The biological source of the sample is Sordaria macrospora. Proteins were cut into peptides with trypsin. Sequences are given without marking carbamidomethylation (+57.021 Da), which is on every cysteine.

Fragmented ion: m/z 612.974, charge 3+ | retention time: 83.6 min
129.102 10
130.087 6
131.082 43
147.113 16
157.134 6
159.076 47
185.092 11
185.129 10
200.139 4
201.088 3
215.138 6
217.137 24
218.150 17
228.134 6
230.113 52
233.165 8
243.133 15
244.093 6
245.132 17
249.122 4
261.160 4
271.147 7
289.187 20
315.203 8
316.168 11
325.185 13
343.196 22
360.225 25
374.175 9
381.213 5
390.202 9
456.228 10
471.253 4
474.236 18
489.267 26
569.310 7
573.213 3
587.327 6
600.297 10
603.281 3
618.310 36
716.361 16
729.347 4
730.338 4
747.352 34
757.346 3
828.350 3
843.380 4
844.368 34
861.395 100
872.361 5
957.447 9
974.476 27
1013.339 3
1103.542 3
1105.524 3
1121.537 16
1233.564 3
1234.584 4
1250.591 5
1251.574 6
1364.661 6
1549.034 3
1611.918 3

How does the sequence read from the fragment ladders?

The precursor m/z of 612.974 at charge 3+ translates to a neutral mass of 1835.900 Da.

y series, C-terminal residue first, counted from water plus a proton (19.018):
y1 147.113: +128.095 = K
y2 218.150: +71.037 = A
y3 289.187: +71.037 = A
y4 360.225: +71.038 = A
y5 489.267: +129.042 = E
y6 618.310: +129.043 = E
y7 747.352: +129.042 = E
y8 861.395: +114.043 = N
y9 974.476: +113.081 = L/I
y10 1121.537: +147.061 = F
y11 1250.591: +129.054 = E
Whole peptide (MH+) minus the last y ion: 586.32 = a gap (residues unknown)

Series: b; read from: N-terminus; start: a proton (1.007):
b2 159.076: +158.069 = a gap (could be A + S, or G + T, in either order)
b3 230.113: +71.037 = A
b4 343.196: +113.083 = L/I
b5 474.236: +131.040 = M
b6 587.327: +113.091 = L/I
b7 716.361: +129.034 = E

Together the steps give <158.069>ALMLEFLNEEEAAAK, with each open stretch written as its mass. Each L may be isoleucine.

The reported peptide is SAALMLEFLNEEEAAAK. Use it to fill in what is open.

158.069 = SA (calculated 158.069)
Total: 1835.898 Da calculated, 1835.900 Da from the precursor.

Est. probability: 99%
Ions assigned:
- y1-H2O, 129.102
- y1-NH3, 130.087
- a2, 131.082
- y1, 147.113
- internal AL-CO, 157.134
- b2, 159.076
- internal AL, 185.129
- y2-H2O, 200.139
- internal EA, 201.088
- internal LE-CO, 215.138
- internal LM-CO, 217.137
- y2, 218.150
- internal LN, 228.134
- b3, 230.113
- internal FL-CO, 233.165
- internal LE, 243.133
- internal NE, 244.093
- internal LM, 245.132
- internal FL, 261.160
- y3, 289.187
- a4, 315.203
- internal ALM, 316.168
- b4-H2O, 325.185
- b4, 343.196
- y4, 360.225
- y7++, 374.175
- internal LEF, 390.202
- b5-H2O, 456.228
- y5-H2O, 471.253
- b5, 474.236
- y5, 489.267
- b6-H2O, 569.310
- b6, 587.327
- y6-H2O, 600.297
- y6, 618.310
- b7, 716.361
- y7-H2O, 729.347
- y7, 747.352
- y8-H2O, 843.380
- y8-NH3, 844.368
- y8, 861.395
- y9-NH3, 957.447
- y9, 974.476
- y10-H2O, 1103.542
- y10, 1121.537
- y11-NH3, 1233.564
- y11, 1250.591